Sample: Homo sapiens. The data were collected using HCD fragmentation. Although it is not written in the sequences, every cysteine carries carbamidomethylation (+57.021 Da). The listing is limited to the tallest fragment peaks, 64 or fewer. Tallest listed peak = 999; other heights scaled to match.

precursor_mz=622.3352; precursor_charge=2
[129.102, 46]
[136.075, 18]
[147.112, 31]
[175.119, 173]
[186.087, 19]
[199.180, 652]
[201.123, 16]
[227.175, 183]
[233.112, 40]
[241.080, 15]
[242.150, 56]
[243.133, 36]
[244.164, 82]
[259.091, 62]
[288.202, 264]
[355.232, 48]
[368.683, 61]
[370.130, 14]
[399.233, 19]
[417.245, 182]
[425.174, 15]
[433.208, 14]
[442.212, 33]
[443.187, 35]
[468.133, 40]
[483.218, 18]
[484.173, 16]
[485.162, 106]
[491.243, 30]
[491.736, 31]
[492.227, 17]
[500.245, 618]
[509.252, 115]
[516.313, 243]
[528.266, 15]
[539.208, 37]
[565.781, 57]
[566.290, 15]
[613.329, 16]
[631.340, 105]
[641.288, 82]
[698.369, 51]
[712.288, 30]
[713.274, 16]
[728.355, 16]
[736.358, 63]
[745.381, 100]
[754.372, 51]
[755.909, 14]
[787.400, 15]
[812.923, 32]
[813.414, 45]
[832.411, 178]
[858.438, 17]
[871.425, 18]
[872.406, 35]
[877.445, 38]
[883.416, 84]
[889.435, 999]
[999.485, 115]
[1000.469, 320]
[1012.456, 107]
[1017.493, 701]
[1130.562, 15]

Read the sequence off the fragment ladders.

The neutral mass calculated from the precursor m/z 622.3352 and charge 2+ is 1242.656 Da.

y series (read from the C-terminus; start 19.018, water plus a proton):
y1 175.119: +156.101 = R
y2 288.202: +113.083 = L/I
y3 417.245: +129.043 = E
y4 516.313: +99.068 = V
y5 631.340: +115.027 = D
y6 745.381: +114.041 = N
y7 832.411: +87.030 = S
y8 889.435: +57.024 = G
y9 1017.493: +128.058 = Q
From the final y ion to the whole peptide (MH+): 226.17 = a mass that would fit L/I + L/I

For the b series, read from the N-terminus and start from a proton (1.007):
b2 227.175: +226.168 = a mass that would fit L/I + L/I
b3 355.232: +128.057 = Q
b? 613.329: +258.097 = a mass that would fit E + E
b? 728.355: +115.026 = D

That gives <226.168>QGSNDVELR; these steps do not settle the rest. Mass does not tell L from I, so L stands for either.

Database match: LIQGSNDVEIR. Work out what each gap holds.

226.168 = LI (calculated 226.168)
The whole peptide comes to 1242.657 Da, against 1242.656 measured.

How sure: 99%
Matched peaks: 175.12: y1, 186.09: int(QG), 199.18: a2, 227.18: b2, 242.15: int(IQ), 243.13: int(EI), 288.20: y2, 355.23: b3, 399.23: y3-H2O, 417.25: y3, 500.25: y9-H2O²⁺, 509.25: y9²⁺, 516.31: y4, 613.33: b6, 631.34: y5, 728.36: b7, 745.38: y6, 832.41: y7, 871.43: y8-H2O, 872.41: y8-NH3, 889.44: y8, 999.49: y9-H2O, 1000.47: y9-NH3, 1017.49: y9